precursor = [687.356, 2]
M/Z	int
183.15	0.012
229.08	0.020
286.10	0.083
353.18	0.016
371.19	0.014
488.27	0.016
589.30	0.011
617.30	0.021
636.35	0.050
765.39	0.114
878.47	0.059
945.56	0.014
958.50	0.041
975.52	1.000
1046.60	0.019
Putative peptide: [Acetyl]-ADGIPIENYIAR, probability 85%; or none of these, probability 15%
Formula: C61H96N16O20
Monoisotopic mass: 1372.6987 Da
Bonds covered: 6 of 11
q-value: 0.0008
Species: Chlamydomonas reinhardtii
Residues the ladder does not order: A1-D2, N8-R12
Assigned peaks: 636.35: y5 | 765.39: y6 | 878.47: y7 | 975.52: y8 | 488.27: y8(2+) | 229.08: b2 | 286.10: b3 | 958.50: y8-NH3 | 617.30: internal-PIENY

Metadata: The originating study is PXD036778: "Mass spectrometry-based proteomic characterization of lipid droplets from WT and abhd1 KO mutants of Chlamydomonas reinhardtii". Derived from Chlamydomonas reinhardtii. Sample details: material: isolated lipid droplets; treatment: nitrogen starvation; genotype: wild type. The digesting enzyme was trypsin. The measurements were made on Q Exactive HF.